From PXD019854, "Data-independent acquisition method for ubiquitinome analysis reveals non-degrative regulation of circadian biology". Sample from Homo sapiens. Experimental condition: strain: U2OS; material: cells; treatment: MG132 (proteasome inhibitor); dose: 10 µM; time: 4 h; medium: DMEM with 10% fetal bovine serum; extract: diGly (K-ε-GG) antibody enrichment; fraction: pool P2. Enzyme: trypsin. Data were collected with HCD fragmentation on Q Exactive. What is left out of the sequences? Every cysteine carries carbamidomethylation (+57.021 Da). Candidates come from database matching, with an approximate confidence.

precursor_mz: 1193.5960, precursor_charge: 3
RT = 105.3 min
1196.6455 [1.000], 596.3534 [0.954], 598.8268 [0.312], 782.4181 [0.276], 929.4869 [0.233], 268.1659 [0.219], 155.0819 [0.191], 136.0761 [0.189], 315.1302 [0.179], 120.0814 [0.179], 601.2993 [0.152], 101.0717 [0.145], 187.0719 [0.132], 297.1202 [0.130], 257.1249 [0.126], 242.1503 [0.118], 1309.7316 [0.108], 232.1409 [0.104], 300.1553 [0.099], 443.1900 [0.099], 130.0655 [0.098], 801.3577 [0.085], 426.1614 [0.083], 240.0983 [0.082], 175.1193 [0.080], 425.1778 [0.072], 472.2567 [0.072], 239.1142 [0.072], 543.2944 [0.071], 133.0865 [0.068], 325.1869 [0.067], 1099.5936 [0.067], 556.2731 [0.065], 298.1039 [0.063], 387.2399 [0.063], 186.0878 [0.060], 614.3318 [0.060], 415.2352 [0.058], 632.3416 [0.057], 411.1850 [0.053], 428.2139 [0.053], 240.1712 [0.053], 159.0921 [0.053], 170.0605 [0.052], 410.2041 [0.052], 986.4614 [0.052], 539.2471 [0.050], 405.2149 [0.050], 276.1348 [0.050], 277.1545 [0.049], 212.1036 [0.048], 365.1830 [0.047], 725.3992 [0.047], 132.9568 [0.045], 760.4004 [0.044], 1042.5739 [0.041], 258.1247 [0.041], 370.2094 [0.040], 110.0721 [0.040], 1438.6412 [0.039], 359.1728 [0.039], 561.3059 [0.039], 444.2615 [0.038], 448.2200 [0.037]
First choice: LAGTFAAQENCFQYLQQGELLPGLFGEPGPLGR
Confidence: 0.90
PTMs: only the fixed ones
Chemical formula: C162H244N42O48S
Theoretical neutral mass: 3577.7664 Da
Precursor error: -0.1 ppm
Explained intensity: 81%
Bonds covered: 15 of 32
Protein's organism: Homo sapiens
Measured neutral mass: 3577.766 Da
Residues the ladder does not order: L1-G3, T4-A6, E9-Q13, Y14-L20, P28-L31
Fragment assignments: 101.07 = immonium Q, 120.08 = immonium F, 136.08 = immonium Y, 155.08 = internal PG, 175.12 = y1, 186.09 = internal QG, 187.07 = internal GE, 232.14 = y2, 242.15 = b3, 257.12 = internal QQ, 268.17 = internal LPG, 276.13 = internal FQ, 277.15 = internal YL, 297.12 = internal QGE-H2O, 300.16 = internal GEL, 315.13 = internal QGE, 325.19 = b4-H2O, 370.21 = internal LQQ, 405.21 = internal QYL, 415.24 = internal PGLF, 428.21 = internal QGEL, 443.19 = internal AQEN, 472.26 = b5-H2O, 543.29 = b6-H2O, 561.31 = b6, 596.35 = y6, 598.83 = y12²⁺, 601.30 = internal PGLFGE, 614.33 = b7-H2O, 632.34 = b7, 725.40 = y7, 760.40 = b8, 782.42 = y8, 929.49 = y9, 986.46 = b10-NH3, 1042.57 = y10, 1099.59 = y11, 1196.65 = y12, 1309.73 = y13, 1438.64 = b13